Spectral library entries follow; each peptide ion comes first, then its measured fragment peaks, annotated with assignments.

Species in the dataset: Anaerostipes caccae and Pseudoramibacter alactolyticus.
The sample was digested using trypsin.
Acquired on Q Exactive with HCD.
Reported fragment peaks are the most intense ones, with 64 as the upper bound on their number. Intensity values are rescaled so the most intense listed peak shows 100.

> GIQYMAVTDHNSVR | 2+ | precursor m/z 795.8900
110.071  3.3 immonium H
136.075  4.1 immonium Y
143.118  29.5 a2
171.113  22.0 b2
175.119  7.9 y1
203.084  3.4 int MA
247.109  5.4
260.106  3.2
264.135  11.5 int QY-CO
271.176  5.1 a3
292.129  7.4 int QY
295.110  3.8 int YM
299.172  64.3 b3
314.170  3.5
337.188  5.1
366.146  4.5 int YMA
405.160  4.4
406.145  11.6
406.195  3.4
423.171  8.6 int QYM
434.243  4.6 a4
462.237  13.7 b4
463.232  3.9
475.264  8.6 y4
477.182  6.2
499.758  3.3 y9²⁺
500.257  3.8 y9²⁺+i
517.277  5.7
565.278  8.9 y10²⁺
593.276  5.5 b5
595.298  6.6 y5-NH3
609.821  3.3
612.321  56.3 y5
646.804  6.4 y11²⁺
664.314  9.0 b6
701.833  12.4 y12-H2O²⁺
702.324  15.4 y12-NH3²⁺
710.841  8.3 y12²⁺
727.349  18.6 y6
738.395  4.6
787.382  5.3 precursor-NH3²⁺
810.380  4.2 y7-H2O
811.365  4.3 y7-NH3
828.396  66.8 y7
863.422  3.8
868.416  3.3
910.446  3.6 y8-NH3
927.465  60.1 y8
927.646  4.1
934.459  6.5
980.500  5.7 y9-H2O
995.480  4.1
998.503  100.0 y9
1111.530  4.0 y10-H2O
1112.527  4.5 y10-NH3
1129.545  67.1 y10
1217.626  4.4
1218.619  9.8
1258.563  3.3
1275.574  3.8 y11-NH3
1292.609  58.0 y11
1403.641  5.6 y12-NH3
1420.662  7.8 y12
1455.830  3.5
Assignment confidence: near certain

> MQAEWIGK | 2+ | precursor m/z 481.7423
69.070  5.6
70.066  23.4
72.081  48.8
74.061  13.3
75.056  4.7
84.045  15.8 immonium E-H2O
84.081  35.4 immonium K-NH3
86.097  100.0 immonium L/I
87.056  6.4
87.080  4.3
88.040  5.3
100.076  9.9
101.071  12.2 immonium Q
102.056  6.3 immonium E
104.053  87.4 immonium M
110.072  19.8
112.087  4.3
120.081  16.3
127.086  5.1
129.103  42.6 y1-H2O
130.086  15.7 y1-NH3
136.075  23.8
141.102  5.0
143.118  28.9
145.097  9.6
147.113  18.7 y1
149.074  23.3
152.070  6.9
155.081  5.2
157.133  6.6
158.091  3.7
159.079  3.9
159.091  19.0 immonium W
171.113  10.4
173.092  7.2
173.129  4.6
175.119  9.4
185.129  6.4
186.124  9.1 y2-H2O
187.144  14.1
201.087  4.6
201.123  13.2
204.134  25.8 y2
215.139  8.6
218.150  8.5
234.144  5.8
243.080  5.9 b2-NH3
260.106  12.3 b2
317.219  10.1 y3
333.213  4.2
387.164  15.2 int AEW
407.215  6.1 y7-H2O²⁺
446.297  4.1
498.195  6.5
503.296  9.2 y4
607.969  3.9
628.301  4.0
660.390  4.5
703.377  19.0 y6
791.427  10.6
813.421  4.0 y7-H2O
814.399  10.4 y7-NH3
815.414  4.1
831.423  7.7 y7
Assignment confidence: near certain

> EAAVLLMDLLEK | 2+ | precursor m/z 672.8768
95.833  13.0
97.460  14.0
101.061  13.3
102.055  22.0 a1
106.270  13.3
110.071  13.8
119.317  13.0
120.081  40.2
126.796  14.4
129.103  37.3 y1-H2O
130.085  19.6 y1-NH3
136.075  30.4
173.092  40.4 a2
199.181  43.3 int LL-CO
201.087  46.1 b2
208.745  16.4
216.206  15.8
226.118  18.6
227.176  34.3 int LL
254.113  16.4 b3-H2O
272.123  58.8 b3
325.186  38.5
353.185  18.3 b4-H2O
354.132  16.2
360.161  25.4 int LMD
466.273  20.2 b5-H2O
617.347  31.5 y5
748.386  33.1 y6
861.478  87.3 y7
862.453  22.8
911.438  20.1
974.566  100.0 y8
Assignment confidence: near certain

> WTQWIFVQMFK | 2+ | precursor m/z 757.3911
108.356  5.9
108.364  6.8
108.628  5.7
110.071  12.5
115.560  6.7
120.081  45.8 immonium F
129.103  23.3 y1-H2O
130.065  37.3
130.086  16.1 y1-NH3
136.076  54.7
142.127  6.0
143.118  7.5
147.113  14.8 y1
151.846  6.7
155.712  6.2
159.092  100.0 immonium W
169.097  6.7
171.113  7.8
175.119  12.0
183.150  9.4
187.086  8.7
187.144  13.0
197.130  9.0
215.139  25.8
230.113  9.4 int TQ
242.129  10.8
244.166  27.3
253.097  20.0
260.140  8.9 a2
270.124  9.8 b2-H2O
287.150  7.6
288.135  8.9 b2
294.182  20.9 y2
304.129  13.8
353.218  9.0
375.203  16.2 int FVQ
398.182  26.5 b3-H2O
425.224  11.8 y3
494.881  7.3
511.256  7.8
535.268  10.0 y4-H2O
536.254  15.1 y4-NH3
553.279  30.8 y4
567.285  21.4
572.300  12.2
574.275  7.5
604.818  9.5
652.350  14.5 y5
657.350  8.5
680.372  12.7
737.430  8.4
775.013  7.5
784.407  8.5
796.494  19.6
799.419  57.5 y6
800.408  17.7
884.489  10.5
912.493  36.6 y7
1098.574  33.6 y8
1148.569  12.7
1225.809  8.7
1226.630  12.6 y9
1327.698  9.9 y10
Assignment confidence: near certain

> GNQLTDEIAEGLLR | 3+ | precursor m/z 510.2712
109.627  3.6
120.081  8.5
127.050  8.8
129.103  10.0
130.050  7.4
136.076  5.8
140.081  4.4
143.118  5.7
147.113  13.5
155.045  6.0 b2-NH3
156.113  5.0
158.092  7.3 y1-NH3
168.039  4.3
172.072  12.2 b2
173.092  11.9 int AE-CO
175.119  25.8 y1
185.128  5.8 int IA
197.129  6.9
201.087  14.9 int AE
214.155  3.8 int QL-CO
217.081  6.7 int TD
220.943  3.9
226.082  4.4
242.152  5.1 int QL
245.077  6.4 int DE
246.182  5.5
258.111  4.6
261.090  3.9
271.074  6.1
271.177  8.5 y2-NH3
283.104  10.3 b3-NH3
288.202  10.1 y2
289.085  21.8
296.923  3.9
300.131  12.7 b3
322.138  4.6
343.198  4.6 int QLT
346.122  11.9 int TDE
373.190  6.3
374.171  4.1
401.286  8.7 y3
402.167  8.1
406.212  21.4
413.209  7.7 b4
456.260  4.5
458.309  79.5 y4
459.208  5.5 int LTDE
497.239  7.2 b5-NH3
501.258  4.9
505.280  18.5
536.174  4.5
569.341  9.3 y5-H2O
587.352  66.7 y5
612.263  5.5 b6-NH3
618.367  33.2
658.283  6.9
658.388  100.0 y6
723.280  4.6
731.439  13.0
740.323  8.2 b7-H2O
741.298  10.1 b7-NH3
758.328  13.4 b7
771.472  7.5 y7
900.518  5.7 y8
Assignment confidence: near certain